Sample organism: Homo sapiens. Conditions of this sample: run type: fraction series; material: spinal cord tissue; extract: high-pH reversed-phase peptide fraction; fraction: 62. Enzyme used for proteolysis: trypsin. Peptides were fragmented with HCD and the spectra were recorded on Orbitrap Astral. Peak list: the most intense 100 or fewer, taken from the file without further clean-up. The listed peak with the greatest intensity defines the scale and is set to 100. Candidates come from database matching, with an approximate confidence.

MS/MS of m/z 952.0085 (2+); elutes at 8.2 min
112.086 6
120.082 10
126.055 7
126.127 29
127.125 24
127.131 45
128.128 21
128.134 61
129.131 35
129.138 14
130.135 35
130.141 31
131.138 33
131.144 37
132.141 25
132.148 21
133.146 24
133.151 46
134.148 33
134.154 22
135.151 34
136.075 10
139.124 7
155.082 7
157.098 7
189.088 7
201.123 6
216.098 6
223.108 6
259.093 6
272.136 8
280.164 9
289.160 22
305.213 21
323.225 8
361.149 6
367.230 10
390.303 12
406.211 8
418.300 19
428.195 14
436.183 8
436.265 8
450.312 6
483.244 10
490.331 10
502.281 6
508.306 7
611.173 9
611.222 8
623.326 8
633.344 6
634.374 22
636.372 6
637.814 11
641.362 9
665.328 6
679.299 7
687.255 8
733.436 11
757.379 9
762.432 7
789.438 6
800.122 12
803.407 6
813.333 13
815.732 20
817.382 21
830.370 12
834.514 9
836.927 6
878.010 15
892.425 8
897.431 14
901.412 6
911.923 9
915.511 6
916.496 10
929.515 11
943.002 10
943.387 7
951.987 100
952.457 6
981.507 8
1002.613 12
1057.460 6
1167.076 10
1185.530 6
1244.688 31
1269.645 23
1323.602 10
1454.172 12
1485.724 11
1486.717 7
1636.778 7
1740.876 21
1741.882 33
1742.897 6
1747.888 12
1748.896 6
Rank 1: (+304.21)-LTDVVIGAPGEEENR [near certain, 99%]
Modified residues: a TMTpro tag on the N-terminus
Monoisotopic mass: 1902.0019 Da
Error: +0.3 ppm
Bond coverage: 6 of 14
Protein: Integrin alpha-X (ITGAX, P20702)
Protein positions: 536-550
Peak assignments: imm R-NH3 = 112.09, tag reporter = 126.13, tag reporter = 127.13, tag reporter = 127.13, tag reporter = 128.13, tag reporter = 128.13, tag reporter = 129.13, tag reporter = 129.14, tag reporter = 130.14, tag reporter = 130.14, tag reporter = 131.14, tag reporter = 131.14, tag reporter = 132.14, tag reporter = 132.15, tag reporter = 133.15, tag reporter = 133.15, tag reporter = 134.15, tag reporter = 134.15, tag reporter = 135.15, y2-NH3 = 272.14, y2 = 289.16, tag ion = 305.21, a1 = 390.30, b1 = 418.30, b3 = 634.37, b4 = 733.44, y7-NH3 = 813.33, y7 = 830.37, y8 = 901.41, parent-H2O^2 = 943.00, b7 = 1002.61, y12 = 1269.65, y14 = 1485.72, y14 13C = 1486.72